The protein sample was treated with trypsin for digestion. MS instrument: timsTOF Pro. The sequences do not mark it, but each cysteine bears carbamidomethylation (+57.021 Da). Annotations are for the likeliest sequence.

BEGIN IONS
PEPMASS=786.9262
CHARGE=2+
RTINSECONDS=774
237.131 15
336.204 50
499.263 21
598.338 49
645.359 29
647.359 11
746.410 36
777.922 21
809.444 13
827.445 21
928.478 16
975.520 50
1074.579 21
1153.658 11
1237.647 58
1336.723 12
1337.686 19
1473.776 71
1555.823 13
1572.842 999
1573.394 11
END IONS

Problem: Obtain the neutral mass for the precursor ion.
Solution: From (m/z − 1.00728) × 2 we get 1571.838 Da.

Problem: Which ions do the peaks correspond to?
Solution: y7 at 645.359 | y8 at 746.410 | y10 at 975.520 | y11 at 1074.579 | y12 at 1237.647 | y13 at 1336.723 | y14 at 1473.776 | b2 at 237.131 | b3 at 336.204 | b4 at 499.263 | b5 at 598.338 | b7 at 827.445 | b8 at 928.478 | b7-H2O at 809.444 | p-H2O^2 at 777.922 | p at 1572.842

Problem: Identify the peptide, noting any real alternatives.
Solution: VHVYVTQTPAGSSVK
Estimated confidence: secure

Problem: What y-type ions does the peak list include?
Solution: y7, y8, y10, y11, y12, y13 and y14.

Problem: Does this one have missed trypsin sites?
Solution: Missed cleavages: none.

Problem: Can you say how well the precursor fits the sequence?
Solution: The theoretical value, m/z 786.9227, yields a relative error of +4.5 ppm.

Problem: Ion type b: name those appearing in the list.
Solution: b2, b3, b4, b5, b7 and b8.